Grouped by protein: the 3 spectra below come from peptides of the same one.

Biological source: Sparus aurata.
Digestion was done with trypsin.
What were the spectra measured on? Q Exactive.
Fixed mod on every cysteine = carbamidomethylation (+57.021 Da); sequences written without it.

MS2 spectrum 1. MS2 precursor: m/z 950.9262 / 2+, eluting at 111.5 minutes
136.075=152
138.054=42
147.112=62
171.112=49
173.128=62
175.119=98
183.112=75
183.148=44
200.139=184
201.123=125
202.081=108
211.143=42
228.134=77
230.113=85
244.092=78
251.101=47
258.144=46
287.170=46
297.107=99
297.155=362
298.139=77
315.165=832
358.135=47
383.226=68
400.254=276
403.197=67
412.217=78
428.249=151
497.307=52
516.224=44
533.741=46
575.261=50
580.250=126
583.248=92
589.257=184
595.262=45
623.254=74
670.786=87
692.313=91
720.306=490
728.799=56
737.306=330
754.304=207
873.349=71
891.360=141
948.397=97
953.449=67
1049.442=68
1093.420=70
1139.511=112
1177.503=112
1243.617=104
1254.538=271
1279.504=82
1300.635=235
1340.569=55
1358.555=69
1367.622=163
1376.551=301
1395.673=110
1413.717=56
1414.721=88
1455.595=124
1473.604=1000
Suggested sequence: LSNLPPWSDHPMTQYD (confidence 95%)
Assigned peaks:
136.075=152 <imm. Y>
138.054=42 <unknown>
147.112=62 <unknown>
171.112=49 <unknown>
173.128=62 <a2>
175.119=98 <unknown>
183.112=75 <b2-18>
183.148=44 <internal LP-28>
200.139=184 <internal NL-28>
201.123=125 <b2>
202.081=108 <internal SN>
211.143=42 <internal LP>
228.134=77 <internal NL>
230.113=85 <internal TQ>
244.092=78 <unknown>
251.101=47 <unknown>
258.144=46 <unknown>
287.170=46 <a3>
297.107=99 <y2>
297.155=362 <b3-18>
298.139=77 <b3-17>
315.165=832 <b3>
358.135=47 <unknown>
383.226=68 <unknown>
400.254=276 <a4>
403.197=67 <unknown>
412.217=78 <internal SNLP>
428.249=151 <b4>
497.307=52 <unknown>
516.224=44 <unknown>
533.741=46 <unknown>
575.261=50 <unknown>
580.250=126 <unknown>
583.248=92 <internal PPWSD>
589.257=184 <unknown>
595.262=45 <unknown>
623.254=74 <internal PWSDH>
670.786=87 <unknown>
692.313=91 <unknown>
720.306=490 <internal PPWSDH>
728.799=56 <y12-17^2>
737.306=330 <y12^2>
754.304=207 <y6>
873.349=71 <y7-18>
891.360=141 <y7>
948.397=97 <unknown>
953.449=67 <unknown>
1049.442=68 <unknown>
1093.420=70 <y9>
1139.511=112 <unknown>
1177.503=112 <unknown>
1243.617=104 <unknown>
1254.538=271 <unknown>
1279.504=82 <y10>
1300.635=235 <unknown>
1340.569=55 <unknown>
1358.555=69 <unknown>
1367.622=163 <unknown>
1376.551=301 <y11>
1395.673=110 <unknown>
1413.717=56 <unknown>
1414.721=88 <unknown>
1455.595=124 <y12-18>
1473.604=1000 <y12>

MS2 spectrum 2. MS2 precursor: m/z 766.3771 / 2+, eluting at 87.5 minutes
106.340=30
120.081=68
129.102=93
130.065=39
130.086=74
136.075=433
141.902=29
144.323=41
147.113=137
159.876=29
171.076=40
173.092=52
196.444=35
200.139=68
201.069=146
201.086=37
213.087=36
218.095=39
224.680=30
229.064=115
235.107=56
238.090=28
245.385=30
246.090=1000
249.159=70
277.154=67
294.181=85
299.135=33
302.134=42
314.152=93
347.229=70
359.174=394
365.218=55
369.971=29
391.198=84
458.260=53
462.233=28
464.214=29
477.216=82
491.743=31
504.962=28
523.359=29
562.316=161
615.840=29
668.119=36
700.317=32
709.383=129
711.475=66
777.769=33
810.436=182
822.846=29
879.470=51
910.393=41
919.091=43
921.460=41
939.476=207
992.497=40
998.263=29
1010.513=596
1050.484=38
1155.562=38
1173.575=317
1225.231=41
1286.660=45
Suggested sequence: MNLYAETFSQTVK (confidence 99%)
Assigned peaks:
106.340=30 <unknown>
120.081=68 <imm. F>
129.102=93 <y1-18>
130.065=39 <unknown>
130.086=74 <y1-17>
136.075=433 <imm. Y>
141.902=29 <unknown>
144.323=41 <unknown>
147.113=137 <y1>
159.876=29 <unknown>
171.076=40 <unknown>
173.092=52 <internal AE-28>
196.444=35 <unknown>
200.139=68 <unknown>
201.069=146 <unknown>
201.086=37 <internal AE>
213.087=36 <unknown>
218.095=39 <a2>
224.680=30 <unknown>
229.064=115 <b2-17>
235.107=56 <internal YA>
238.090=28 <unknown>
245.385=30 <unknown>
246.090=1000 <b2>
249.159=70 <internal LY-28>
277.154=67 <internal LY>
294.181=85 <unknown>
299.135=33 <unknown>
302.134=42 <internal AET>
314.152=93 <unknown>
347.229=70 <y3>
359.174=394 <b3>
365.218=55 <unknown>
369.971=29 <unknown>
391.198=84 <internal NLY>
458.260=53 <y4-17>
462.233=28 <internal NLYA>
464.214=29 <internal TFSQ>
477.216=82 <unknown>
491.743=31 <unknown>
504.962=28 <unknown>
523.359=29 <unknown>
562.316=161 <y5>
615.840=29 <unknown>
668.119=36 <unknown>
700.317=32 <unknown>
709.383=129 <y6>
711.475=66 <unknown>
777.769=33 <unknown>
810.436=182 <y7>
822.846=29 <unknown>
879.470=51 <unknown>
910.393=41 <unknown>
919.091=43 <unknown>
921.460=41 <y8-18>
939.476=207 <y8>
992.497=40 <y9-18>
998.263=29 <unknown>
1010.513=596 <y9>
1050.484=38 <unknown>
1155.562=38 <y10-18>
1173.575=317 <y10>
1225.231=41 <unknown>
1286.660=45 <y11>

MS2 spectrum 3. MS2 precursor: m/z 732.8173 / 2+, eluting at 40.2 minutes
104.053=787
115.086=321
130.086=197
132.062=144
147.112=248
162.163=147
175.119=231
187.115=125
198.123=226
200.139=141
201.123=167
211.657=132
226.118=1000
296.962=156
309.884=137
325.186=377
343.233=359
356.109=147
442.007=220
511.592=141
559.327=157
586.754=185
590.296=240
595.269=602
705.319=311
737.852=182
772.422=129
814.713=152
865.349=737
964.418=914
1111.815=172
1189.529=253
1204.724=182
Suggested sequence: SGMPQVCDSCPVK (confidence 99%)
Assigned peaks:
104.053=787 <imm. M>
115.086=321 <unknown>
130.086=197 <y1-17>
132.062=144 <unknown>
147.112=248 <y1>
162.163=147 <unknown>
175.119=231 <unknown>
187.115=125 <unknown>
198.123=226 <internal PQ-28>
200.139=141 <unknown>
201.123=167 <unknown>
211.657=132 <unknown>
226.118=1000 <internal PQ>
296.962=156 <unknown>
309.884=137 <unknown>
325.186=377 <internal PQV>
343.233=359 <y3>
356.109=147 <unknown>
442.007=220 <unknown>
511.592=141 <unknown>
559.327=157 <unknown>
586.754=185 <y10-17^2>
590.296=240 <y5>
595.269=602 <y10^2>
705.319=311 <y6>
737.852=182 <unknown>
772.422=129 <unknown>
814.713=152 <unknown>
865.349=737 <y7>
964.418=914 <y8>
1111.815=172 <unknown>
1189.529=253 <y10>
1204.724=182 <unknown>

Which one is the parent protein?
Si:ch211-210b2.2 (LOC115569421, A0A671TIB5).

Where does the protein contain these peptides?
SGMPQVCDSCPVK (482-494), MNLYAETFSQTVK (869-881), LSNLPPWSDHPMTQYD (903-918).

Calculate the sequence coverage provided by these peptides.
42 of 918 amino acid residues (5%).